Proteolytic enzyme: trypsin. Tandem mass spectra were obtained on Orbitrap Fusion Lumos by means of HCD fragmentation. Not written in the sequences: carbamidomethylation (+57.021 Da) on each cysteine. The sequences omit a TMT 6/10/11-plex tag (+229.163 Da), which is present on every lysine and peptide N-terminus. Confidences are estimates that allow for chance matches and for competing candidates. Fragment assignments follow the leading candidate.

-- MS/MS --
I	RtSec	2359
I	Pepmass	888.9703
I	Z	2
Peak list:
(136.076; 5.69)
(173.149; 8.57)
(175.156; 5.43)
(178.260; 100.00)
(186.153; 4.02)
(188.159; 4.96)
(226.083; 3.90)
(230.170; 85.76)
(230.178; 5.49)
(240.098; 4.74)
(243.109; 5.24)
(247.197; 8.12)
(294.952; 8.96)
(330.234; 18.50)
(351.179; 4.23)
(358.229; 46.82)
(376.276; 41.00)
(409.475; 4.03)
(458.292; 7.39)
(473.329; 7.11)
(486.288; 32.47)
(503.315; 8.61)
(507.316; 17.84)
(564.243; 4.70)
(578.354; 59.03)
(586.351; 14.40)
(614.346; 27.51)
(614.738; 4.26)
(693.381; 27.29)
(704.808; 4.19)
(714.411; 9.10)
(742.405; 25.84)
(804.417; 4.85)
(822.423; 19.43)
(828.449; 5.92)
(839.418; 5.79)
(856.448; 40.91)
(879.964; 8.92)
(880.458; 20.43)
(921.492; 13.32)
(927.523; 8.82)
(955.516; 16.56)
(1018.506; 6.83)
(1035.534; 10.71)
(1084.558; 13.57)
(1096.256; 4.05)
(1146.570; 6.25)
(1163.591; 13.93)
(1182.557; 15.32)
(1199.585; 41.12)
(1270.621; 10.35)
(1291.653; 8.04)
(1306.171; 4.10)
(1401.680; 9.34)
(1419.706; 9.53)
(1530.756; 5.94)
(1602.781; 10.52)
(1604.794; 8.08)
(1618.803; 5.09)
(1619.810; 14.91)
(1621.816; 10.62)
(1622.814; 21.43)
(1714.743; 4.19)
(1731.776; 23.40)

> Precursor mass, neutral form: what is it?
The value is 1775.926 Da, the product of (m/z − 1.00728) and 2.

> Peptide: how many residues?
11 residues.

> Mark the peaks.
376.276: y(1) +K, 507.316: y(2) +M, 578.354: y(3) +A, 693.381: y(4) +D, 822.423: y(5) +E, 921.492: y(6) +V, 1035.534: y(7) +N, 1163.591: y(8) +Q, 1291.653: y(9) +Q, 1419.706: y(10) +Q, 358.229: b(1) +Q, 486.288: b(2) +Q, 614.346: b(3) +Q, 742.405: b(4) +Q, 856.448: b(5) +N, 955.516: b(6) +V, 1084.558: b(7) +E, 1199.585: b(8) +D, 1270.621: b(9) +A, 804.417: y(5)-H2O, 1018.506: y(7)-NH3, 1146.570: y(8)-NH3, 839.418: b(5)-NH3, 1182.557: b(8)-NH3, 330.234: a(1), 458.292: a(2), 586.351: a(3), 714.411: a(4), 828.449: a(5), 927.523: a(6), 879.964: precursor-H2O²⁺, 880.458: precursor-NH3²⁺, 243.109: int. QN, 230.170: intact tag

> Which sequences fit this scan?
QQQQNVEDAMK [near certain]